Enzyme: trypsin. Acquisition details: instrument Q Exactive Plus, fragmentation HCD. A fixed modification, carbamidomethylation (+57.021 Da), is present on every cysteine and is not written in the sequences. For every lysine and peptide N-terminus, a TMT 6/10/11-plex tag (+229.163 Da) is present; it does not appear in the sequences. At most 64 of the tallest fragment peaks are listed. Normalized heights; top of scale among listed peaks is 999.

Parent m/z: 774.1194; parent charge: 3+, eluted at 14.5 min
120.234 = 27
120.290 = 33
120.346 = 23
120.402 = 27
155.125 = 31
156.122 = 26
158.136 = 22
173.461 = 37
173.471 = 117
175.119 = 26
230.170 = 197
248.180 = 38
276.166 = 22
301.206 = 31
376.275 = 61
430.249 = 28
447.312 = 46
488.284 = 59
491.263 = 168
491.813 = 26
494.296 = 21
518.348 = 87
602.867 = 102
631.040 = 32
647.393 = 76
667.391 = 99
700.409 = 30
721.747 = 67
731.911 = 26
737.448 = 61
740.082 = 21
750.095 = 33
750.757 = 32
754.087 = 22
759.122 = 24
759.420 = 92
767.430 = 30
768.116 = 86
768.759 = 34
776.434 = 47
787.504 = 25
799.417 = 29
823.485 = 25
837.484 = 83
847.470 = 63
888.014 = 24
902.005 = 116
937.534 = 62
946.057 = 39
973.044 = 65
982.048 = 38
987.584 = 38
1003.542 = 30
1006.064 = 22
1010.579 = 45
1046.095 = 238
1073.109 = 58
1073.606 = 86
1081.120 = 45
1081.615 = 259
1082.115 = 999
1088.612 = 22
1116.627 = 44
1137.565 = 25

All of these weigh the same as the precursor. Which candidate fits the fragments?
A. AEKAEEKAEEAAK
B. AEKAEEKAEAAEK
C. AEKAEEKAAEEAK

AEKAEEKAEEAAK, option A.

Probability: 99%
Peak identities: cleaved tag 230.170, b10^2+ 902.005, y7^2+ 602.867, y8^2+ 667.391, y3 518.348, prec-H2O^3+ 768.116, b9^2+ 837.484, y4 647.393, b12^2+ 973.044, y6 847.470, b11^2+ 937.534, y1 376.275, b7^2+ 737.448, y5 776.434, y2 447.312, y12^2+ 1010.579, b6 1116.627, y11^2+ 946.057, b5 987.584, y11^3+ 631.040, b1 301.206, y10^2+ 767.430, b2 430.249, y9^2+ 731.911, b3 787.504, b5^2+ 494.296